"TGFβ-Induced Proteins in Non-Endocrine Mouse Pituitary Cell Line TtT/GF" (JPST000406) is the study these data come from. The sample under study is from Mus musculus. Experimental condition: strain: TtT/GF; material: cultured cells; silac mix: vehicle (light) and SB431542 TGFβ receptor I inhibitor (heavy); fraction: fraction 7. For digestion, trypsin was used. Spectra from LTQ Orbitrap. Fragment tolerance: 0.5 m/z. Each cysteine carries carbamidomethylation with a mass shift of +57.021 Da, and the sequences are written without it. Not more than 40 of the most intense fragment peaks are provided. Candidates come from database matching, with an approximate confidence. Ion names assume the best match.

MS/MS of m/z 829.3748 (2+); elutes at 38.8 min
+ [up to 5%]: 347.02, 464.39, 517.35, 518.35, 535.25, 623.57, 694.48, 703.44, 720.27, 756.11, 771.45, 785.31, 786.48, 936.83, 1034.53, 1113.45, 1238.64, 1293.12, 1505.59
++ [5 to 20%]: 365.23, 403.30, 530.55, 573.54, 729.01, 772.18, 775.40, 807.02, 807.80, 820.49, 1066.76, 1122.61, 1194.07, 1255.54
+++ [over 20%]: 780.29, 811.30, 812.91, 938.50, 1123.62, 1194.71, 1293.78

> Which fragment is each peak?
y3+ +SYK[Label:13C(6)] = 403.30, y7+ = 775.40, y8+ +Y = 938.50, y10+ +GQ = 1123.62, y11+ +A = 1194.71, y12+ +V = 1293.78, y13++ +Y = 729.01, b3+ +NSY = 365.23, b4+ +V = 464.39, b5+ +A = 535.25, b7+ +GQ = 720.27, b10+ +YDD = 1113.45, b12+ +AA = 1255.54, b14+ +SY = 1505.59, b3-H2O+ = 347.02, b5-H2O+ = 517.35, b5-NH3+ = 518.35, b7-NH3+ = 703.44, b12-NH3+ = 1238.64, prec-H2O++ = 820.49

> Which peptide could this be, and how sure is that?
NSYVAGQYDDAASYK[Label:13C(6)]
Confidence: confident, 99%
Could also be: none

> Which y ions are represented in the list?
y3, y7, y8, y10, y11, y12 and y13.

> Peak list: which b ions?
b3, b4, b5, b7, b10, b12 and b14.

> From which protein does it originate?
Glucose-6-phosphate 1-dehydrogenase X (G6pdx, Q00612), residues 105 to 119.